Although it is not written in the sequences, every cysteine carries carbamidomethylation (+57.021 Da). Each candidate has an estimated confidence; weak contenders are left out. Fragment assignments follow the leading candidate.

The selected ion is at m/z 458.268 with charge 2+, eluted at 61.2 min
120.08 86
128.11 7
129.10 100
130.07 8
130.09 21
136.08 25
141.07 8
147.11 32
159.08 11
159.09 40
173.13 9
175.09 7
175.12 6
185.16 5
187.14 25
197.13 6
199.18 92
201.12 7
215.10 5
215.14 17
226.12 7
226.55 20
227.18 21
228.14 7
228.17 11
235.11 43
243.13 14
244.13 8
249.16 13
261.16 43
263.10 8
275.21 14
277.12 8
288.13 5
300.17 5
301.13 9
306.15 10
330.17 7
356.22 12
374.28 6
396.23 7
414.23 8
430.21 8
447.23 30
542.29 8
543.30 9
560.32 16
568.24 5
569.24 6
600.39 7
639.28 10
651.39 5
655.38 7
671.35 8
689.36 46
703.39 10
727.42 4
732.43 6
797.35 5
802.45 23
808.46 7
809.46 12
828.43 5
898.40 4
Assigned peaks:
- 129.10: y1-H2O
- 130.09: y1-NH3
- 147.11: y1
- 159.09: imm(W)
- 199.18: a2
- 227.18: b2
- 244.13: y2-NH3
- 261.16: y2
- 356.22: b3
- 430.21: y3-NH3
- 447.23: y3
- 560.32: y4
- 655.38: b5
- 671.35: y5-H2O
- 689.36: y5
- 802.45: y6
Putative IDs:
1) IIELWNK, very strong
Molecular formula: C44H70N10O11
Monoisotopic mass: 914.5226 Da
Intensity explained: 49%
Cleavages seen: 6 of 6
From protein: PAS domain S-box (Ferpe_1899, H9UEK5)
Taxon: Fervidobacterium pennivorans
Observed mass: 914.521 Da

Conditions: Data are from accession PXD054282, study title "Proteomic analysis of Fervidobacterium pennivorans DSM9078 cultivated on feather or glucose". Sampled organism(s): Fervidobacterium pennivorans DSM 9078. The study asks which enzymes the thermophilic anaerobe Fervidobacterium pennivorans DSM 9078 uses to degrade chicken feather keratin. Cells were grown with feather or glucose as the sole carbon source, and both the cellular proteome and the exoproteome were analysed by label-free shotgun proteomics. The digestion used trypsin. Acquired on Orbitrap Exploris 480.